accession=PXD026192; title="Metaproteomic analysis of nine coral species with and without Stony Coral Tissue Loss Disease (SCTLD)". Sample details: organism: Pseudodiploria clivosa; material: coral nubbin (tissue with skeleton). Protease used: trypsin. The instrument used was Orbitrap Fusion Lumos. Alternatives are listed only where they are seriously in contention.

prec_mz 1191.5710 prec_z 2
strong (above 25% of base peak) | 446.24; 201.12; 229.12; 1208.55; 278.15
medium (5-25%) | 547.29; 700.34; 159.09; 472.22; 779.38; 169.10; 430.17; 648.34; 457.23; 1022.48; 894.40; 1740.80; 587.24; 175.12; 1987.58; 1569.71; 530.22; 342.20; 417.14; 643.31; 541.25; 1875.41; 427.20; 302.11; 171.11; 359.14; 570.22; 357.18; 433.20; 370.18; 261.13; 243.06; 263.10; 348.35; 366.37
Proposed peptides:
1. DLLDWGLDFVWQDMTTPAMK, 90%
Mods: none
Elemental formula: C109H160N24O32S2
Calculated monoisotopic mass: 2381.1072 Da
Error: +8.5 ppm
Order taken from the database: D1-L2, D8-V10, P17-A18, M19-K20
Peak identities: immonium W (159.09); internal PA (169.10); internal GL (171.11); a2 (201.12); b2 (229.12); y2-17 (261.13); internal DF (263.10); y2 (278.15); internal DW (302.11); b3 (342.20); internal DWG (359.14); internal WQD (430.17); y4 (446.24); b4 (457.23); internal LDWG (472.22); y5 (547.29); b5 (643.31); y6 (648.34); b6 (700.34); y7 (779.38); y8 (894.40); y9 (1022.48); y10 (1208.55); y13 (1569.71)